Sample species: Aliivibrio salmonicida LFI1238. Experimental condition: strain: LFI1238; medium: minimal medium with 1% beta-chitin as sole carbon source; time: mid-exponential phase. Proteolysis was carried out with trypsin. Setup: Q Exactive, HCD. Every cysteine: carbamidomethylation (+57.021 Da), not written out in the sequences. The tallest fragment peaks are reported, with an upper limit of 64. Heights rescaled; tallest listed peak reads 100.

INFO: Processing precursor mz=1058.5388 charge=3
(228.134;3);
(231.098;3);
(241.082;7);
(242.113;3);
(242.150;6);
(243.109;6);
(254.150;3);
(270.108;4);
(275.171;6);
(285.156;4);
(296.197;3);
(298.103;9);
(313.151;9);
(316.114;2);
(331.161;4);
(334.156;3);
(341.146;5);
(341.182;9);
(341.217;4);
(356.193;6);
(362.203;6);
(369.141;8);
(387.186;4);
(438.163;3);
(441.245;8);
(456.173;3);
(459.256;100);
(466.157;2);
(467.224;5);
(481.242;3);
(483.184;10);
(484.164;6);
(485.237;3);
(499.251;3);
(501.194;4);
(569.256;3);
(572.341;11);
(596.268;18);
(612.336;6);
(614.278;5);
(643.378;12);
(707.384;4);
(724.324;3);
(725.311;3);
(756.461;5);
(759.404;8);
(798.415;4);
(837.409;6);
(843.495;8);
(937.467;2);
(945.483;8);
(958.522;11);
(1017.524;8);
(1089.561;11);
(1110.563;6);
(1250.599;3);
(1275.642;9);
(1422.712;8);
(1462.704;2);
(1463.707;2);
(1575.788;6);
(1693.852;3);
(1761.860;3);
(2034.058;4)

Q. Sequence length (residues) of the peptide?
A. 29 amino acid residues.

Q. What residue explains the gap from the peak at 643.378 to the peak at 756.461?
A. Observed 113.083, residue mass 113.084, matched to leucine or isoleucine (L/I).

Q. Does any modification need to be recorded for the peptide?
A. Negative.

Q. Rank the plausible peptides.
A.
* EEGANIQIVWPDKGTIFWMDSLAIPSGAK, confident, 99%

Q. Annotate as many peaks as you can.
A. 275.171 y3 +GAK, 362.203 y4 +S, 459.256 y5 +P, 572.341 y6 +I, 643.378 y7 +A, 756.461 y8 +L, 843.495 y9 +S, 958.522 y10 +D, 1089.561 y11 +M, 1275.642 y12 +W, 1422.712 y13 +F, 1693.852 y16 +GTI, 1017.524 y19²⁺ +PDK, 1110.563 y20²⁺ +W, 316.114 b3 +EEG, 501.194 b5 +AN, 614.278 b6 +I, 441.245 y5-H2O, 241.082 b2-H2O, 298.103 b3-H2O, 369.141 b4-H2O, 483.184 b5-H2O, 484.164 b5-NH3, 596.268 b6-H2O, 724.324 b7-H2O, 725.311 b7-NH3, 837.409 b8-H2O, 937.467 b9-NH3, 1463.707 b13-NH3, 231.098 a2, 228.134 internal NI, 242.113 internal PSG, 242.150 internal IQ, 243.109 internal GAN, 313.151 internal PSGA, 334.156 internal FW, 341.182 internal PDK, 341.217 internal QIV, 356.193 internal NIQ, 387.186 internal DSLA, 499.251 internal PDKGT, 612.336 internal PDKGTI

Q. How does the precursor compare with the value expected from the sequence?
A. m/z (calc) = 1058.5374; error = +1.3 ppm.

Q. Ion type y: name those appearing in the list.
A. y3, y4, y5, y6, y7, y8, y9, y10, y11, y12, y13, y16, y19 and y20.

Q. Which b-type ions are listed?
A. b3, b5 and b6.

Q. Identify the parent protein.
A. Putrescine-binding periplasmic protein (potD, B6ELV1), residues 237 to 265.